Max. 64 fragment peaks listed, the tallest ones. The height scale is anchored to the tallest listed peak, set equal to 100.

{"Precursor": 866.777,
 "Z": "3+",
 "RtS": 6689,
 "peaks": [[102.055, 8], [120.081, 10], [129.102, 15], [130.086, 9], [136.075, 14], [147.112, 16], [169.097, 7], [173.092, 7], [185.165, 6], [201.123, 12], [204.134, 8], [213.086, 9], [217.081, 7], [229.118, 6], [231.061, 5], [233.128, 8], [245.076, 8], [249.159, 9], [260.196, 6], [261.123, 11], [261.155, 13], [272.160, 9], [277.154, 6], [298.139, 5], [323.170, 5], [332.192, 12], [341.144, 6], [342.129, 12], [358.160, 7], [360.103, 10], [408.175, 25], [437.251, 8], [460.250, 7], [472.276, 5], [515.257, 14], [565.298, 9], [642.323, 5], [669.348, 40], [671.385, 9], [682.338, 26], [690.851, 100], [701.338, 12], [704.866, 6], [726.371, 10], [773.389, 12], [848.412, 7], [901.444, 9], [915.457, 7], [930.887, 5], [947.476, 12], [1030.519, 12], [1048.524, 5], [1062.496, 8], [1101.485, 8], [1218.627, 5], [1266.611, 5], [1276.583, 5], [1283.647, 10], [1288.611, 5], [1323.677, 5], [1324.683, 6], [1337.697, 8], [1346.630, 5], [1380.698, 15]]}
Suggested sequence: SSGPTSLFAVTVAPPGARQ[Deamidated]GQQQAGGK
Confidence: more likely than not
Close rivals: SSGPTSLFAVTVAPPGARQGQQ[Deamidated]QAGGK (less likely); SSGPTSLFAVTVAPPGARQGQ[Deamidated]QQAGGK (less likely)
These differ only in where the modification sits.
Neutral mass: 2597.309 Da
Annotation, assuming the first: 147.11 [y(1)]; 204.13 [y(2)]; 261.16 [y(3)]; 332.19 [y(4)]; 460.25 [y(5)]; 773.39 [y(8)]; 1283.65 [y(13)]; 642.32 [y(13) 2+]; 1380.70 [y(14)]; 690.85 [y(14) 2+]; 726.37 [y(15) 2+]; 848.41 [b(9)]; 947.48 [b(10)]; 1048.52 [b(11)]; 1218.63 [b(13)]; 129.10 [y(1)-H2O]; 130.09 [y(1)-NH3]; 1266.61 [y(13)-NH3]; 682.34 [y(14)-NH3 2+]; 1030.52 [b(11)-H2O]; 169.10 [AP internal]; 201.12 [SL internal]; 272.16 [AVT internal]; 323.17 [APPG internal]; 120.08 [imm(F)]

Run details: Sampled organism(s): Homo sapiens. Experimental condition: method: strong cation exchange fractionation; extract: strong cation exchange peptide fraction; fraction: SCX fraction 3. For digestion, trypsin was used. Acquired with HCD fragmentation.